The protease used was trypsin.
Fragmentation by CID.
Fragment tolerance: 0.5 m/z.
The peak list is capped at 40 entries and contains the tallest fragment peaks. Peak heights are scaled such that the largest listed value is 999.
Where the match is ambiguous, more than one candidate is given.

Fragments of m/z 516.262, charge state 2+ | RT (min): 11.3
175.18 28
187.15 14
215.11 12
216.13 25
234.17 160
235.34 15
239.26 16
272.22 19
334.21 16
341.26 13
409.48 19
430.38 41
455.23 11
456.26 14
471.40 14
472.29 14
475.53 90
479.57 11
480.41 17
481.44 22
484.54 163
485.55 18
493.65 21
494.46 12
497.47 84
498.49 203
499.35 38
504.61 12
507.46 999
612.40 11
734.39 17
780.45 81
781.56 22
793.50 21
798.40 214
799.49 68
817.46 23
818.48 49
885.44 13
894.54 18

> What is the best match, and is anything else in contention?
HTM[Oxidation]IIADSK [very high, 99%]

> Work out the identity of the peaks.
{"y2": 234.17, "y7": 793.50, "b5": 612.40, "b7": 798.40, "b8": 885.44, "y2-H2O": 216.13, "b7-H2O": 780.45, "p-H2O++": 507.46, "b7-H2O M+1": 781.56, "b7 M+1": 799.49}

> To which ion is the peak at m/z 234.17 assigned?
The ion y2 gives the peak at m/z 234.17; it corresponds to the last 2 residues (SK), charge 1+.

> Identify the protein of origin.
Dolichyl-diphosphooligosaccharide--protein glycosyltransferase 48 kDa subunit (A0A8W8K5P7), residues 144 to 152; it is shared, with other genes numbering 2.

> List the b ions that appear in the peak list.
b5, b7 and b8.

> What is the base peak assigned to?
The annotation at m/z 507.46 is p-H2O++, which stands for the whole peptide after loss of water.